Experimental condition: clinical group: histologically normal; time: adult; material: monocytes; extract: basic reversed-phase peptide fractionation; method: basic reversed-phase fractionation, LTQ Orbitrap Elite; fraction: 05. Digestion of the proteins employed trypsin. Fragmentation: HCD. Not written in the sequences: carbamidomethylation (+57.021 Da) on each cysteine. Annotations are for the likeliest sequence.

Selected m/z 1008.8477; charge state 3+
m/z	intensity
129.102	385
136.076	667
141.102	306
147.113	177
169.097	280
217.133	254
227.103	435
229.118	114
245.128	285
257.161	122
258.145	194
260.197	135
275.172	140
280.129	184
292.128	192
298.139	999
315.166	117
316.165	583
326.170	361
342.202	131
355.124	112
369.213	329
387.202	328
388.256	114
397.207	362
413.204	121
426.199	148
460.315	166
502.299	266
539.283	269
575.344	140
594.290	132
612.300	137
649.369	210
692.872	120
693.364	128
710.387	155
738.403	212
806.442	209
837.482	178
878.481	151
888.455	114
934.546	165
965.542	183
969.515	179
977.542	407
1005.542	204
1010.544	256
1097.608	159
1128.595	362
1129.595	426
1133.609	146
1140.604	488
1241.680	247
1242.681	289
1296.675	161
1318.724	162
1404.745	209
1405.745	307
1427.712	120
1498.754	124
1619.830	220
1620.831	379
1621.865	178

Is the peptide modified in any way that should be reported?
Yes, carbamylation on the N-terminus.

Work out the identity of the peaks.
147.113 [y1], 275.172 [y2], 388.256 [y3], 502.299 [y4], 649.369 [y5], 1005.542 [y8], 1133.609 [y9], 1296.675 [y10], 1427.712 [y11], 1498.754 [y12], 710.387 [b6], 878.481 [b8], 977.542 [b9], 1140.604 [b10], 692.872 [b12 2+], 129.102 [y1-H2O], 257.161 [y2-H2O], 258.145 [y2-NH3], 693.364 [b6-NH3], 280.129 [PEA-H2O internal], 298.139 [PEA internal], 316.165 [PFA internal], 387.202 [PFAA internal], 426.199 [PEAQ internal], 539.283 [PEAQL internal], 136.076 [Imm-Y]

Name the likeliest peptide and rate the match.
{"[Carbamyl]-KPEAQLPAVYPFAAAMYQNELFNLQK": "firm, 99%"}

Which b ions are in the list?
b6, b8, b9, b10 and b12.

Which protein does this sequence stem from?
Ras GTPase-activating-like protein IQGAP2 (IQGAP2, Q13576), residues 328 to 353.

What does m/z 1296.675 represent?
The peak at m/z 1296.675 comes from y10, that is, the last 10 residues (YQNELFNLQK), charge 1+.

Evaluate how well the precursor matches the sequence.
The expected m/z is 1008.8478, making the error -0.1 ppm.